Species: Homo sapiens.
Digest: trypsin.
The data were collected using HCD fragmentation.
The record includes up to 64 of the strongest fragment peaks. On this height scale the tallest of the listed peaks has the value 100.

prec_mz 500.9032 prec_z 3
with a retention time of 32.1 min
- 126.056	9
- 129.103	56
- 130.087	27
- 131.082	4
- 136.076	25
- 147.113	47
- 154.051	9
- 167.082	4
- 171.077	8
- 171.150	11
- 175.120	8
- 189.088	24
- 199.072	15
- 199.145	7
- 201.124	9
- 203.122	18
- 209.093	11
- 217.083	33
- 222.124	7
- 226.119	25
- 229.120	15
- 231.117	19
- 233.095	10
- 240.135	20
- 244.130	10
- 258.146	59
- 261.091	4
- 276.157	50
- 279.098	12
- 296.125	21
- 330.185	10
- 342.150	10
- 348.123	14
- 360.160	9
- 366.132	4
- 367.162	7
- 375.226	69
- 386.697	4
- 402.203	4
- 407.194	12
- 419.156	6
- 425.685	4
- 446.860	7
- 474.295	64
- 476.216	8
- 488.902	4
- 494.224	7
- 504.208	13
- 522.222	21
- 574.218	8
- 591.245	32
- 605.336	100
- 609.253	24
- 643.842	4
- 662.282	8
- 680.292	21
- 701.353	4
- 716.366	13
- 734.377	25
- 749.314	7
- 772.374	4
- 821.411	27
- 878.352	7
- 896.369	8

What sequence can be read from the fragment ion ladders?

The neutral mass is 1499.688 Da for the 3+ precursor at m/z 500.9032.

For the y series, read from the C-terminus and start from water plus a proton (19.018):
y1 147.113: +128.095 = K
y2 276.157: +129.044 = E
y3 375.226: +99.069 = V
y4 474.295: +99.069 = V
y5 605.336: +131.041 = M
y6 734.377: +129.041 = E
y7 821.411: +87.034 = S
Gap from the last y ion to MH+: 679.28 = a stretch of undetermined residues

b ions in order from the N-terminus, measured from a proton (1.007):
b2 244.130: +243.123 = a mass that would fit D + K, or R + S
b3 407.194: +163.064 = Y
b4 522.222: +115.028 = D
b5 609.253: +87.031 = S
b6 680.292: +71.039 = A
b8 896.369: +216.077 = a mass that would fit D + T, or E + S

These singly charged ions give only part of the sequence: [243.123]YDSASEMVVEK.

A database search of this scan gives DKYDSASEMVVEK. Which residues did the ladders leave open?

- DK: calculated 243.122, observed 243.123
Its calculated mass is 1499.681 Da, and the precursor gives 1499.688.

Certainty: 0.99
Assigned peaks: 129.103 y1-H2O, 130.087 y1-NH3, 136.076 Y immonium, 147.113 y1, 171.150 int(VV-CO), 189.088 int(SE-CO), 199.072 int(SE-H2O), 199.145 int(VV), 201.124 int(VE-CO), 203.122 int(MV-CO), 217.083 int(SE), 226.119 b2-H2O, 229.120 int(VE), 231.117 int(MV), 233.095 int(EM-CO), 244.130 b2, 258.146 y2-H2O, 261.091 int(EM), 276.157 y2, 279.098 int(YD), 296.125 b5-H2O++, 330.185 int(MVV), 342.150 int(EMV-H2O), 348.123 int(SEM), 360.160 int(EMV), 366.132 int(YDS), 375.226 y3, 402.203 y7-H2O++, 407.194 b3, 474.295 y4, 494.224 a4, 504.208 b4-H2O, 522.222 b4, 591.245 b5-H2O, 605.336 y5, 609.253 b5, 662.282 b6-H2O, 680.292 b6, 716.366 y6-H2O, 734.377 y6, 749.314 b7-H2O, 821.411 y7, 878.352 b8-H2O, 896.369 b8